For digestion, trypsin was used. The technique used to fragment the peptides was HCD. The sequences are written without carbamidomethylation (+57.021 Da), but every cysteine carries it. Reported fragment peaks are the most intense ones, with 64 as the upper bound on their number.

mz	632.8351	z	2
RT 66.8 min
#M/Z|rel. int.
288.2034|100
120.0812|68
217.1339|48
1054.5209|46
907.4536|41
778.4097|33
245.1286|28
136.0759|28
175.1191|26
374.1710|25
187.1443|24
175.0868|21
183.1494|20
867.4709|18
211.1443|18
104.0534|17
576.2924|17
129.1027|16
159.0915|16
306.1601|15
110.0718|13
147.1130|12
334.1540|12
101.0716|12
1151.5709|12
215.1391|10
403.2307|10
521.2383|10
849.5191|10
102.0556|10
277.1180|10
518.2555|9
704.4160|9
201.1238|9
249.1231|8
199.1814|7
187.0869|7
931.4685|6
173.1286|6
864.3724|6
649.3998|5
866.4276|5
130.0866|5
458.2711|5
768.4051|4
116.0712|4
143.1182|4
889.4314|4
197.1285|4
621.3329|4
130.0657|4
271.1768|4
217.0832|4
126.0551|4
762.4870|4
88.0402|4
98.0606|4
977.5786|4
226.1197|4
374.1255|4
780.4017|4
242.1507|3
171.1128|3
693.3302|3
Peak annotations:
y1: 175.1191
y2: 288.2034
y3: 403.2307
y4: 518.2555
y6: 778.4097
y7: 907.4536
y8: 1054.5209
y9: 1151.5709
y9++: 576.2924
b2: 211.1443
y2-NH3: 271.1768
a2: 183.1494
internal-PF-CO: 217.1339
internal-PF: 245.1286
internal-FE-CO: 249.1231
internal-FE: 277.1180
internal-PFE: 374.1710
internal-PFEF: 521.2383
imm D: 88.0402
imm E: 102.0556
imm F: 120.0812
First choice: IPFEFIDDIR
ID confidence: very high, 99%
Molecular formula: C60H89N13O17; Calculated mass: 1263.6499 Da; Explained intensity: 60%; Bond coverage: 8 of 9; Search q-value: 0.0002